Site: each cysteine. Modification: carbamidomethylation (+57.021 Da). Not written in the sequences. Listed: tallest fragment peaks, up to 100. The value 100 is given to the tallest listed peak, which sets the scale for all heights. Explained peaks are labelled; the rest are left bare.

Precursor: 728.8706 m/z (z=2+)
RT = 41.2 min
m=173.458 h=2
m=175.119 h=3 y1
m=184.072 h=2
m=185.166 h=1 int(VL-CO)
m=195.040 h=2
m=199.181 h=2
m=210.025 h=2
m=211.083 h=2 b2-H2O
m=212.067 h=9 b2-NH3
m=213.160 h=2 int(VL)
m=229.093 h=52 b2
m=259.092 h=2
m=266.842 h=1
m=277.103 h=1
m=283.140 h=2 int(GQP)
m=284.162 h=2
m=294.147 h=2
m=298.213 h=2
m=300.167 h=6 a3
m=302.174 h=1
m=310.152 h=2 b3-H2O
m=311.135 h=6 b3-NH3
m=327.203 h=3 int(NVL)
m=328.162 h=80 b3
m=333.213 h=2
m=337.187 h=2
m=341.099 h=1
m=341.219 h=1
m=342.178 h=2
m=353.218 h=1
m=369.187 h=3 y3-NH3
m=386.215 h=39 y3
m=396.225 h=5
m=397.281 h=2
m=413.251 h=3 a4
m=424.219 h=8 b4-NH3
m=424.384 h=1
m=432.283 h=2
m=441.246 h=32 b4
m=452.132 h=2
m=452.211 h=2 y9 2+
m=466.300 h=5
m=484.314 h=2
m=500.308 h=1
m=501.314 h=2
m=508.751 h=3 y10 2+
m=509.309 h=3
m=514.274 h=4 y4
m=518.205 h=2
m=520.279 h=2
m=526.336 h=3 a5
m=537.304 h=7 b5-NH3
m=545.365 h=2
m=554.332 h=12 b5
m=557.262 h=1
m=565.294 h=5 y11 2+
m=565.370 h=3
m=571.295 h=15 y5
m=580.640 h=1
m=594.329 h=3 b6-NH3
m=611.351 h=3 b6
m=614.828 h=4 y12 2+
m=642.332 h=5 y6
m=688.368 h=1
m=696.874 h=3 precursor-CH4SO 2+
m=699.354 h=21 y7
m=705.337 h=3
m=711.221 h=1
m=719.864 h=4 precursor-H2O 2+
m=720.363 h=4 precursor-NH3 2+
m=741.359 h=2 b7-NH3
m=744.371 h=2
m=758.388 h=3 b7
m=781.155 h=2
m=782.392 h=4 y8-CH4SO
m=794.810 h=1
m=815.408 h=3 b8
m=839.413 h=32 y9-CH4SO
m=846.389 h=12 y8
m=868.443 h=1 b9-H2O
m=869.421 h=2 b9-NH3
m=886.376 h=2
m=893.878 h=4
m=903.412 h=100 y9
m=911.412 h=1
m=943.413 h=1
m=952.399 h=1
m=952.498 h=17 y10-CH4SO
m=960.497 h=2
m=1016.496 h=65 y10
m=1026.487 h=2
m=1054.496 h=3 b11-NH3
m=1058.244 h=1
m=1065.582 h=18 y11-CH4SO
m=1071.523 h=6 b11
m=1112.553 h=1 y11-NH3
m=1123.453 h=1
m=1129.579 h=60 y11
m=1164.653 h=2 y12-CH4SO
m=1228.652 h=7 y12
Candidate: NNVLLGM[Oxidation]GAGQPNR (confidence 99%)
Modifications: oxidation on M7
Elemental formula: C59H101N21O20S
Calculated monoisotopic mass: 1455.7252 Da
Backbone bonds with an ion: 11 of 13
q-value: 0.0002
From protein: Bifunctional purine biosynthesis protein PurH (purH, A0A916KNN0)
Residues: 424-437
Species: Dehalococcoides mccartyi
Observed mass: 1455.727 Da
Stretches of unproven order: P12-N13

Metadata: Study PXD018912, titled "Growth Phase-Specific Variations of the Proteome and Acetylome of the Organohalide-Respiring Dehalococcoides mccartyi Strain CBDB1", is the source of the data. The sample analysed here came from Dehalococcoides mccartyi CBDB1. Conditions of this sample: strain: CBDB1; material: cells; medium: carbonate-buffered synthetic medium with acetate, hydrogen and 1,2,3-trichlorobenzene. Proteolysis: trypsin.